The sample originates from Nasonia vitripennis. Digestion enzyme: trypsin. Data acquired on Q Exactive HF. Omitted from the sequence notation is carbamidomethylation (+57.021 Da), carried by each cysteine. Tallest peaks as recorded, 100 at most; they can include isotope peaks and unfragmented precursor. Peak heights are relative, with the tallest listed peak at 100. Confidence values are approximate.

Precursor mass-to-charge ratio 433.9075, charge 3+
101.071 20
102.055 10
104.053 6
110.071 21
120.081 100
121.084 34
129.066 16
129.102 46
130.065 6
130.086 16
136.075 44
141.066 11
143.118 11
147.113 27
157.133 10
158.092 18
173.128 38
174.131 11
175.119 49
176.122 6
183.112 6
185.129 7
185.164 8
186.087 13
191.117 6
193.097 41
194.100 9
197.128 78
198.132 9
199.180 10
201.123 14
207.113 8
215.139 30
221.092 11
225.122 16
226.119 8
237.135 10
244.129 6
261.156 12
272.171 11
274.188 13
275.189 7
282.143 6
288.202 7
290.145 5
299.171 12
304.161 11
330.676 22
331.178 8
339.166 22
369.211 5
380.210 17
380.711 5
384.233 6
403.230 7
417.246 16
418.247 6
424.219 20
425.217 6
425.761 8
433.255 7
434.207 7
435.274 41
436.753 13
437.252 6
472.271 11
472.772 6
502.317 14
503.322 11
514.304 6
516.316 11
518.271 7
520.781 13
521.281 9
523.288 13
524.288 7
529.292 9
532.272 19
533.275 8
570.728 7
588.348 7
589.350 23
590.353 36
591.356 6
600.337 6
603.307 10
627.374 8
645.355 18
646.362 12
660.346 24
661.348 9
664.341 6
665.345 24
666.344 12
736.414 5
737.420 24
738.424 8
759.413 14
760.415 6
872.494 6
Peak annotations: 147.113 is y1 +K, 261.156 is y2 +N, 424.219 is y3 +Y, 523.288 is y4 +V, 660.346 is y5 +H, 330.676 is y5^2+, 759.413 is y6 +V, 380.210 is y6^2+, 872.494 is y7 +L, 436.753 is y7^2+, 472.271 is y8^2+ +A, 529.292 is y9^2+ +N, 129.102 is y1-H2O, 130.086 is y1-NH3, 244.129 is y2-NH3, 520.781 is y9-NH3^2+, 225.122 is b2-H2O, 339.166 is b3-H2O, 102.055 is a1, 215.139 is a2, 299.171 is int LNA, 110.071 is immonium H, 136.075 is immonium Y, 331.178 is y5^2+ iso1, 380.711 is y6^2+ iso1, 437.252 is y7^2+ iso1, 472.772 is y8^2+ iso1, 521.281 is y9-NH3^2+ iso1, 524.288 is y4 iso1, 661.348 is y5 iso1, 760.415 is y6 iso1
Match: ELNALVHVYNK
P(correct): 99%
Mods: none; Elemental formula: C59H94N16O17; Theoretical neutral mass: 1298.6983 Da; Measured neutral mass: 1298.701 Da